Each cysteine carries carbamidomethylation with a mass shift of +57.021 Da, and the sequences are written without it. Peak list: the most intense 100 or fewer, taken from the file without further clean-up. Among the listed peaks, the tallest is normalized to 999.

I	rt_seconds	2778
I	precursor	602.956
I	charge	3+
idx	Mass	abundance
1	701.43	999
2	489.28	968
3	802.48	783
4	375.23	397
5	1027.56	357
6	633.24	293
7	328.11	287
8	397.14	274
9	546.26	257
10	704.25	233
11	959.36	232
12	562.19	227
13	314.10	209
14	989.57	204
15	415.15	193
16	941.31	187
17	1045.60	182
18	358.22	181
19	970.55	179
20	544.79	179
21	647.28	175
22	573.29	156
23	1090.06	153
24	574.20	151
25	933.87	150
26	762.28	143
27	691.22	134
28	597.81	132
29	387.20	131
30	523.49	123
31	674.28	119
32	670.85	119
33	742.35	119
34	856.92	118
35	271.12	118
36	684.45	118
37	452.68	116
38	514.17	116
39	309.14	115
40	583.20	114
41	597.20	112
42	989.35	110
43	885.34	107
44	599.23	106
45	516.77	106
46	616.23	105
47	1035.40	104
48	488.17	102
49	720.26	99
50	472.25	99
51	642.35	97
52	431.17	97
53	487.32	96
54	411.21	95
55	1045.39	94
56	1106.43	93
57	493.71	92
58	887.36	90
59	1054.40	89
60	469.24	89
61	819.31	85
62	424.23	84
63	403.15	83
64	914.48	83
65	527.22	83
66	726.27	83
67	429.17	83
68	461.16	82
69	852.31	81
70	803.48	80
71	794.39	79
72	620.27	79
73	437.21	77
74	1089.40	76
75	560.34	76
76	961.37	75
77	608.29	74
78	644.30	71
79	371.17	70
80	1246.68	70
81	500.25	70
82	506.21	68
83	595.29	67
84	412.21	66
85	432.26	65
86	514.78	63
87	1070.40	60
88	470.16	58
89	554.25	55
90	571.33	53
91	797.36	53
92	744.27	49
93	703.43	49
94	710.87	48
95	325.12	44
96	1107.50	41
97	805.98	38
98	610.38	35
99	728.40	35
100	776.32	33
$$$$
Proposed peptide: DSETEAEGWTVINSLR - very high
Modifications: none
Precursor neutral mass: 1805.846 Da
Order not fixed by the main ion series: D1-E5, V11-I12, S14-R16
Peak labels: [(314.10, "b3-H2O"), (375.23, "y3"), (387.20, "WTV internal"), (415.15, "b4-H2O"), (472.25, "y4-NH3"), (489.28, "y4"), (514.78, "y9-NH3(2+)"), (562.19, "b5"), (633.24, "b6"), (701.43, "y6"), (744.27, "b7-H2O"), (762.28, "b7"), (794.39, "y14-NH3(2+)"), (802.48, "y7"), (803.48, "y7 iso1"), (819.31, "b8"), (970.55, "y8-H2O"), (1027.56, "y9-H2O"), (1045.60, "y9"), (1106.43, "b10")]

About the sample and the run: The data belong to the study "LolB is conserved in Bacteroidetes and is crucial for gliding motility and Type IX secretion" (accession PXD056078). Source organism: Flavobacterium johnsoniae. The digestion used trypsin. Acquisition was done on timsTOF Pro.